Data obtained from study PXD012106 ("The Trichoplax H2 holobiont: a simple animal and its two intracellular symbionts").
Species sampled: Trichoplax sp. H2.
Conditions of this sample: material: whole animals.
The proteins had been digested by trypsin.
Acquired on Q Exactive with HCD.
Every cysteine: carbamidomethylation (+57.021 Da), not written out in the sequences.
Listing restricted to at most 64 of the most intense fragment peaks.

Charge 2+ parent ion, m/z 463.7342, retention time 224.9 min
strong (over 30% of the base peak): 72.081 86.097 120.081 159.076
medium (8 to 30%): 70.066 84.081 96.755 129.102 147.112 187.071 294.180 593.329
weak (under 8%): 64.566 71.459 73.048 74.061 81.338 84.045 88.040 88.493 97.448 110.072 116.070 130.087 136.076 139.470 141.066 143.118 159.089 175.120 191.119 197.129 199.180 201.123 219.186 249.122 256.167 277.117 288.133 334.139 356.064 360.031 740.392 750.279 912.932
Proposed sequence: DAFEGLFK (confidence 98%)
Calculated mass: 925.4545 Da
Precursor mass error: -0.7 ppm
Explained intensity: 68%
Bond coverage: 4 of 7
Observed mass: 925.454 Da
Ion assignments: 84.05 [immonium E-H2O], 84.08 [immonium K-NH3], 86.10 [immonium L/I], 88.04 [a1], 120.08 [immonium F], 129.10 [y1-H2O], 130.09 [y1-NH3], 147.11 [y1], 159.08 [a2], 187.07 [b2], 249.12 [FE-CO internal], 277.12 [FE internal], 294.18 [y2], 334.14 [b3], 593.33 [y5], 740.39 [y6]